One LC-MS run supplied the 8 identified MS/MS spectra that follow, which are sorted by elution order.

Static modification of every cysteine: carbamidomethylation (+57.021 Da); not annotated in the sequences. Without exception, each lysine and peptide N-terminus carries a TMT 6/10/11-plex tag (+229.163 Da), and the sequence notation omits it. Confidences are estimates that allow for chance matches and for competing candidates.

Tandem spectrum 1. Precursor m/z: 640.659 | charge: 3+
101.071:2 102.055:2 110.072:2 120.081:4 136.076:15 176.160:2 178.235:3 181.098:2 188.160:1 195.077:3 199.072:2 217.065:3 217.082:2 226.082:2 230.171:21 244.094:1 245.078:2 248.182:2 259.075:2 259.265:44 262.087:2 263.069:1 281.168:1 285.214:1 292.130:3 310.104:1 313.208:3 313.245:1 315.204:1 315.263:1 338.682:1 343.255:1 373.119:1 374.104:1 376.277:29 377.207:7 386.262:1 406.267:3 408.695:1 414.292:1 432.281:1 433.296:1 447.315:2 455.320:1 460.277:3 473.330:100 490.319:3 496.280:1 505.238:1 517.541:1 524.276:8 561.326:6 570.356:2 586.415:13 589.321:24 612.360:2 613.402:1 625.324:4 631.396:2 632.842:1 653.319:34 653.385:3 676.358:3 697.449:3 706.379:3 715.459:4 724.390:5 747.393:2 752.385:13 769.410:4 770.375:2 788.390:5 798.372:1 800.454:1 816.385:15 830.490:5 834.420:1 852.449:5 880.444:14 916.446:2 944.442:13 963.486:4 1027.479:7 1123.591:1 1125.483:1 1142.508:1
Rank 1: M(+15.99)FEYQM(+15.99)NELPK - very high, 99%
Intensity explained: 69%; Cleavages seen: 9 of 10; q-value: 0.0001; Neutral mass: 1918.955 Da; Order not shown by the fragments: M6-N7
Annotation: {"y1+": 376.277, "y2+": 473.330, "y3+": 586.415, "y4+": 715.459, "b1+": 377.207, "b2+": 524.276, "b3+": 653.319, "b4+": 816.385, "b5+": 944.442, "y2-H2O+": 455.320, "y4-H2O+": 697.449, "b2-CH4SO+": 460.277, "b3-CH4SO+": 589.321, "b4-CH4SO+": 752.385, "b4-H2O+": 798.372, "b5-CH4SO+": 880.444, "b6-CH4SO+": 1027.479, "a2+": 496.280, "a3+": 625.324, "a4+": 788.390, "a5+": 916.446, "internal-NE-H2O": 226.082, "internal-NE": 244.094, "internal-M(+15.99)N": 262.087, "internal-YQ": 292.130, "Imm-Q": 101.071, "Imm-E": 102.055, "Imm-F": 120.081, "Imm-Y": 136.076, "whole tag": 230.171}
Apparently also in the isolation window: LAM(+15.99)DAASSEFYNK/3 at m/z 641.00, with b2+ 414.292, y2+ 490.319, b3+ 561.326, y3+ 653.385, b4+ 676.358, b5+ 747.393, y4+ 800.454

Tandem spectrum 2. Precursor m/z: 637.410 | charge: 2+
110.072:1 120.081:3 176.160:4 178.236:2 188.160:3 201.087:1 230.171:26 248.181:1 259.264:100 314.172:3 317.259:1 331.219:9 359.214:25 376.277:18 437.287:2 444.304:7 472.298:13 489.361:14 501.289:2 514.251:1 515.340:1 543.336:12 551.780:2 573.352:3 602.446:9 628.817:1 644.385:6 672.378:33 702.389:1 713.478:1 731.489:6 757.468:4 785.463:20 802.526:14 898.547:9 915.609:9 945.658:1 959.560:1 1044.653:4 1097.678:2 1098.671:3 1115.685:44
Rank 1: EIAEILK - very high, 99%
Intensity explained: 57%; Cleavages seen: 6 of 6; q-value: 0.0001; Neutral mass: 1272.805 Da; Order not shown by the fragments: none
Annotation: {"y1+": 376.277, "y2+": 489.361, "y3+": 602.446, "y4+": 731.489, "y5+": 802.526, "y6+": 915.609, "b1+": 359.214, "b2+": 472.298, "b3+": 543.336, "b4+": 672.378, "b5+": 785.463, "b6+": 898.547, "y4-H2O+": 713.478, "a1+": 331.219, "a2+": 444.304, "a3+": 515.340, "a4+": 644.385, "a5+": 757.468, "internal-AE": 201.087, "internal-IAE": 314.172, "whole tag": 230.171}

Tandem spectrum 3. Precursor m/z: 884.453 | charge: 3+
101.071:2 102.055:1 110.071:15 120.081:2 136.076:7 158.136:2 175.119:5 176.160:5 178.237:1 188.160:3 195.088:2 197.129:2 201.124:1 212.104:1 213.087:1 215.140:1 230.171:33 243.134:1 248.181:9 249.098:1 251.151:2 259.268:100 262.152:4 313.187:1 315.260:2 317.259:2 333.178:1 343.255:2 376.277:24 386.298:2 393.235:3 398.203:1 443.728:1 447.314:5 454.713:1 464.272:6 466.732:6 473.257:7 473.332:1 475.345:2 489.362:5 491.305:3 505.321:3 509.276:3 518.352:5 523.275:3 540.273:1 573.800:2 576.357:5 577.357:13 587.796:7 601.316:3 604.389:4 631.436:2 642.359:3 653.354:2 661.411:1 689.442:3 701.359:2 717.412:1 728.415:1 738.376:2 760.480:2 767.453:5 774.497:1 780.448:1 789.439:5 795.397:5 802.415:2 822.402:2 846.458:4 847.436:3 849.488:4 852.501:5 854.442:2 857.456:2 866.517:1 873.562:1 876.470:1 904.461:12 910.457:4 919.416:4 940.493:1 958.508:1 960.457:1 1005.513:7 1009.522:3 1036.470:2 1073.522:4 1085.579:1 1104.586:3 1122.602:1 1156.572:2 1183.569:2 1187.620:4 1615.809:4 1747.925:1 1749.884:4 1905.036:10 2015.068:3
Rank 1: M(+15.99)YLQEYINDQNQVYLDK - high, 90%
Intensity explained: 23%; Cleavages seen: 9 of 16; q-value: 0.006; Neutral mass: 2650.337 Da; Order not shown by the fragments: M1-Y2, Q4-E5, I7-Q12
Annotation: {"y1+": 376.277, "y2+": 491.305, "y3+": 604.389, "y4+": 767.453, "y5+": 866.517, "b2+": 540.273, "b3+": 653.354, "b5+": 910.457, "b6+": 1073.522, "y5-NH3+": 849.488, "b4-CH4SO+": 717.412, "b5-CH4SO+": 846.458, "b6-CH4SO+": 1009.522, "b7-CH4SO+": 1122.602, "Imm-Q": 101.071, "Imm-E": 102.055, "Imm-Y": 136.076, "whole tag": 230.171}

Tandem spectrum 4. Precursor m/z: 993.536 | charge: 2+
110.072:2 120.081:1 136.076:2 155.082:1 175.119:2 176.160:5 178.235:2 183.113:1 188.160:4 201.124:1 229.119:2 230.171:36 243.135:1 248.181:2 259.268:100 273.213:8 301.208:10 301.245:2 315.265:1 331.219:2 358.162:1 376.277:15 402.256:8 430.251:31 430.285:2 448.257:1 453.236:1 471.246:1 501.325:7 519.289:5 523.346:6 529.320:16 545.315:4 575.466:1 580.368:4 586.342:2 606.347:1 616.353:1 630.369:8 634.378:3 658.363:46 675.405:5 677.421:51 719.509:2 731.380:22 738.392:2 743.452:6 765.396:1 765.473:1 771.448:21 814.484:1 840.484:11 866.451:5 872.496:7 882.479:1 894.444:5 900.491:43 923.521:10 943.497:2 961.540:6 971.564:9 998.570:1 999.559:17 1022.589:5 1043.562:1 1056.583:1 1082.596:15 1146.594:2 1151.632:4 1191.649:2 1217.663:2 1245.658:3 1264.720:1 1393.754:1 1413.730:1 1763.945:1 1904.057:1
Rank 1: AEVEIEVM(+15.99)YPGFK - very high, 99%
Intensity explained: 68%; Cleavages seen: 12 of 12; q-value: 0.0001; Neutral mass: 1985.057 Da; Order not shown by the fragments: none
Annotation: {"y1+": 376.277, "y2+": 523.346, "y3+": 580.368, "y4+": 677.421, "y5+": 840.484, "b1+": 301.208, "b2+": 430.251, "b3+": 529.320, "b4+": 658.363, "b5+": 771.448, "b6+": 900.491, "b7+": 999.559, "b8+": 1146.594, "y6-CH4SO+": 923.521, "y7-CH4SO+": 1022.589, "y8-CH4SO+": 1151.632, "y9-CH4SO+": 1264.720, "y10-CH4SO+": 1393.754, "b6-H2O+": 882.479, "b8-CH4SO+": 1082.596, "b9-CH4SO+": 1245.658, "a1+": 273.213, "a2+": 402.256, "a3+": 501.325, "a4+": 630.369, "a5+": 743.452, "a6+": 872.496, "a7+": 971.564, "p-CH4SO++": 961.540, "internal-PG": 155.082, "internal-EV-CO": 201.124, "internal-EV": 229.119, "internal-EI": 243.135, "internal-EVE": 358.162, "internal-EVEI": 471.246, "Imm-F": 120.081, "Imm-Y": 136.076, "whole tag": 230.171}

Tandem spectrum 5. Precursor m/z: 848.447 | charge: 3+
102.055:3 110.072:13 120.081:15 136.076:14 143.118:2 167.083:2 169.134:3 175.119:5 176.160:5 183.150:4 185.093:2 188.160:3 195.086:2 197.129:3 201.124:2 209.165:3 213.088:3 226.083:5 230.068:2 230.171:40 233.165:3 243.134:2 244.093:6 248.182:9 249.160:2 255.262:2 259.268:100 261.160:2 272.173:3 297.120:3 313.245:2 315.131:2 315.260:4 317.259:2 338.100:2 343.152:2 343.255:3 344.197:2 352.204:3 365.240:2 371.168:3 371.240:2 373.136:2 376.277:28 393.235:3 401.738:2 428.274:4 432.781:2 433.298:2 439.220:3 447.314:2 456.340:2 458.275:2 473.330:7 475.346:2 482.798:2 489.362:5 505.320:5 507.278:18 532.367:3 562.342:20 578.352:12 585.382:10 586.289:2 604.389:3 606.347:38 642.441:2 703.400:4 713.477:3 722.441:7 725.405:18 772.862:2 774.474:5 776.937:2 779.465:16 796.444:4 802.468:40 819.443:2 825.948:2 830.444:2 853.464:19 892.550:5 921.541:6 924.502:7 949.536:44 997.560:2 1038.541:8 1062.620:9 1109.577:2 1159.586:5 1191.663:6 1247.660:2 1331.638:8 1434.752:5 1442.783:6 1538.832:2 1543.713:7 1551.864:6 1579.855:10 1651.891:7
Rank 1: YNVPVFIENEANAGAYGEK - very high, 99%
Intensity explained: 55%; Cleavages seen: 17 of 18; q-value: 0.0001; Neutral mass: 2542.319 Da; Order not shown by the fragments: N9-E10
Annotation: {"y1+": 376.277, "y2+": 505.320, "y3+": 562.342, "y4+": 725.405, "y5+": 796.444, "y6+": 853.464, "y7+": 924.502, "y8+": 1038.541, "y9+": 1109.577, "b1+": 393.235, "b2+": 507.278, "b3+": 606.347, "b4+": 703.400, "b5+": 802.468, "b6+": 949.536, "b7+": 1062.620, "b8+": 1191.663, "b10+": 1434.752, "a1+": 365.240, "a3+": 578.352, "a5+": 774.474, "a6+": 921.541, "internal-VP-CO": 169.134, "internal-VP": 197.129, "internal-EN-H2O": 226.083, "internal-FI-CO": 233.165, "internal-IE": 243.134, "internal-EN": 244.093, "internal-FI": 261.160, "internal-NEA-H2O": 297.120, "internal-NEA": 315.131, "internal-PVF": 344.197, "internal-ENE": 373.136, "Imm-E": 102.055, "Imm-F": 120.081, "Imm-Y": 136.076, "whole tag": 230.171}

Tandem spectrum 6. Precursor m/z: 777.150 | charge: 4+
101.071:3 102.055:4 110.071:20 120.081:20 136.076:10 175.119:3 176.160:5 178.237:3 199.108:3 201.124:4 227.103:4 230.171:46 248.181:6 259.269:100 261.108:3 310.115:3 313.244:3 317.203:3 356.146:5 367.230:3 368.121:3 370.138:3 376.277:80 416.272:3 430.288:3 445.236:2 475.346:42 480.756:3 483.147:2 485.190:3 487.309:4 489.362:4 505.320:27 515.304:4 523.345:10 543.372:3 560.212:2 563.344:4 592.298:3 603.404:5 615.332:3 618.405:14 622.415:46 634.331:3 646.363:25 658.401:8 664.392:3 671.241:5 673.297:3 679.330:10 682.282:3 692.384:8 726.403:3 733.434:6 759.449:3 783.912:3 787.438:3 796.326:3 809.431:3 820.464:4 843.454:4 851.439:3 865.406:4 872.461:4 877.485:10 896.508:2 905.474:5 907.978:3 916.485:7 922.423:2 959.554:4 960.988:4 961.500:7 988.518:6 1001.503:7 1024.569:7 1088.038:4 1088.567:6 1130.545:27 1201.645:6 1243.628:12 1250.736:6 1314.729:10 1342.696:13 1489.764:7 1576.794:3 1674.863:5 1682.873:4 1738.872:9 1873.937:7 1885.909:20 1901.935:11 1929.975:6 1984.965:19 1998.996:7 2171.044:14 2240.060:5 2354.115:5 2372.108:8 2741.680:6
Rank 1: GTGM(+15.99)SPLAQILHDNGYTVQGSDIEK - very high, 99%
Intensity explained: 35%; Cleavages seen: 14 of 24; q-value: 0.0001; Neutral mass: 3104.571 Da; Order not shown by the fragments: G1-M4, P6-Q9, N14-T17, V18-Q19
Annotation: {"y1+": 376.277, "y2+": 505.320, "y3+": 618.405, "y4+": 733.434, "y5+": 820.464, "y6+": 877.485, "b4+": 592.298, "b5+": 679.330, "b9+": 1088.567, "b10+": 1201.645, "b11+": 1314.729, "b12++": 726.403, "b13++": 783.912, "b17++": 1001.503, "y2-H2O+": 487.309, "y7-NH3+": 988.518, "b5-CH4SO+": 615.332, "b8-CH4SO+": 896.508, "b9-CH4SO+": 1024.569, "b11-CH4SO+": 1250.736, "b17-NH3+": 1984.965, "Imm-Q": 101.071, "Imm-E": 102.055, "Imm-H": 110.071, "Imm-Y": 136.076, "whole tag": 230.171}

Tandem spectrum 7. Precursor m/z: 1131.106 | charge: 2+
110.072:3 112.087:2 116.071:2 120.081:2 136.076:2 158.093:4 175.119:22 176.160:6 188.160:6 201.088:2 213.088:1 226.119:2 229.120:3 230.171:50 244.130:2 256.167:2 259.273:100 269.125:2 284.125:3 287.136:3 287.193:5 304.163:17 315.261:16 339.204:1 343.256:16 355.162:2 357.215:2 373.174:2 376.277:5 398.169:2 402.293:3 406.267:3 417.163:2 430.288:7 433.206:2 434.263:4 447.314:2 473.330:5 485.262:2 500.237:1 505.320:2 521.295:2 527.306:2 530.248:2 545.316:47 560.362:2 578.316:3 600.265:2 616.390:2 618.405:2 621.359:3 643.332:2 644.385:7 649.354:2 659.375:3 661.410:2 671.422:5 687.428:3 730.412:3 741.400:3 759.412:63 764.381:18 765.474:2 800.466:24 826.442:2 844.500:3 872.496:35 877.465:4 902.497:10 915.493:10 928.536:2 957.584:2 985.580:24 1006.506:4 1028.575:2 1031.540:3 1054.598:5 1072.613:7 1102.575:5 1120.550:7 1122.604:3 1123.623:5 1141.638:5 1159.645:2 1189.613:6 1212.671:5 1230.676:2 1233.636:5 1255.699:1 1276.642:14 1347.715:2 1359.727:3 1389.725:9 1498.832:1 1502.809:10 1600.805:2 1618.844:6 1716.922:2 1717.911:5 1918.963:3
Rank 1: LSDVDLLSSAETAALLEER - very high, 99%
Intensity explained: 61%; Cleavages seen: 16 of 18; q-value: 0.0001; Neutral mass: 2260.197 Da; Order not shown by the fragments: T12-A13
Annotation: {"y1+": 175.119, "y2+": 304.163, "y3+": 433.206, "y5+": 659.375, "y6+": 730.412, "y8+": 902.497, "y9+": 1031.540, "y10+": 1102.575, "y11+": 1189.613, "y12+": 1276.642, "y13+": 1389.725, "y14+": 1502.809, "y16+": 1716.922, "y18+": 1918.963, "b1+": 343.256, "b2+": 430.288, "b3+": 545.316, "b4+": 644.385, "b5+": 759.412, "b6+": 872.496, "b7+": 985.580, "b8+": 1072.613, "b9+": 1159.645, "b10+": 1230.676, "b11+": 1359.727, "y1-NH3+": 158.093, "y2-NH3+": 287.136, "y15-NH3+": 1600.805, "b3-H2O+": 527.306, "b5-H2O+": 741.400, "b8-H2O+": 1054.598, "b9-H2O+": 1141.638, "b10-H2O+": 1212.671, "a1+": 315.261, "a2+": 402.293, "a4+": 616.390, "a6+": 844.500, "a7+": 957.584, "p-NH3++": 1122.604, "internal-AE": 201.088, "internal-TAA-H2O": 226.119, "internal-DL": 229.120, "internal-TAA": 244.130, "internal-AAL": 256.167, "internal-TAAL": 357.215, "internal-AETA": 373.174, "internal-SDVD": 417.163, "internal-LLEE": 485.262, "Imm-R-NH3": 112.087, "whole tag": 230.171}

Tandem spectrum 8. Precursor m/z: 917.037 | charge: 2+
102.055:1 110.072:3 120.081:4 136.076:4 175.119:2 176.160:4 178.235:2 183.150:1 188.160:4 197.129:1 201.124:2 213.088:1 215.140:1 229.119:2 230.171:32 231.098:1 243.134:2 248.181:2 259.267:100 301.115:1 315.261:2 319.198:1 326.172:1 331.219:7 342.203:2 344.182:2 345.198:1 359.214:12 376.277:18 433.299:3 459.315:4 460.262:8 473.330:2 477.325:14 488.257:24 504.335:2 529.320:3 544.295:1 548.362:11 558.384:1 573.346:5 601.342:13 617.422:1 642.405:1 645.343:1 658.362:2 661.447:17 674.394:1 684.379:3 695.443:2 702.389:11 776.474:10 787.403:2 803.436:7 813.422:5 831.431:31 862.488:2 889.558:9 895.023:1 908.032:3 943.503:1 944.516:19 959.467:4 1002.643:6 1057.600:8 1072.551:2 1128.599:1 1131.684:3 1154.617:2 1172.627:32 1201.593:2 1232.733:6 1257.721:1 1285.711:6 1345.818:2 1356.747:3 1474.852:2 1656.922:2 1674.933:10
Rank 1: EELTELLDLATK - very high, 99%
Intensity explained: 66%; Cleavages seen: 11 of 11; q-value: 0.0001; Neutral mass: 1832.059 Da; Order not shown by the fragments: none
Annotation: {"y1+": 376.277, "y2+": 477.325, "y3+": 548.362, "y4+": 661.447, "y5+": 776.474, "y6+": 889.558, "y7+": 1002.643, "y8+": 1131.684, "y9+": 1232.733, "y10+": 1345.818, "y11+": 1474.852, "b1+": 359.214, "b2+": 488.257, "b3+": 601.342, "b4+": 702.389, "b5+": 831.431, "b6+": 944.516, "b7+": 1057.600, "b8+": 1172.627, "b9+": 1285.711, "b10+": 1356.747, "y2-H2O+": 459.315, "b4-H2O+": 684.379, "b5-H2O+": 813.422, "b8-H2O+": 1154.617, "a1+": 331.219, "a2+": 460.262, "a3+": 573.346, "a4+": 674.394, "a5+": 803.436, "a9+": 1257.721, "p-H2O++": 908.032, "internal-LT-H2O": 197.129, "internal-LD-CO": 201.124, "internal-TE-H2O": 213.088, "internal-LT": 215.140, "internal-LD": 229.119, "internal-TE": 231.098, "internal-EL": 243.134, "internal-ELT-H2O": 326.172, "internal-LLD": 342.203, "internal-ELT": 344.182, "Imm-E": 102.055, "whole tag": 230.171}
Apparently also in the isolation window: DAQTGEQIEVALDEFIHVM(+15.99)K/3 at m/z 916.47, with b3+ 544.295, b4+ 645.343, b7+ 959.467, b8+ 1072.551, b9+ 1201.593

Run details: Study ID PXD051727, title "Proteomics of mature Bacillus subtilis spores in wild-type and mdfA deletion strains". Sampled organism(s): Bacillus subtilis PY79. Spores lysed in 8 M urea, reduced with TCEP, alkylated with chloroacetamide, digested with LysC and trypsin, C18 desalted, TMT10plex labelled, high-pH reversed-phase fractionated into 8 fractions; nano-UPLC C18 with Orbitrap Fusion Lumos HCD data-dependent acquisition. Recorded for this sample: strain: PY79; material: mature spores; extract: high pH reversed-phase peptide fraction; fraction: 3. Protein digestion was performed with trypsin.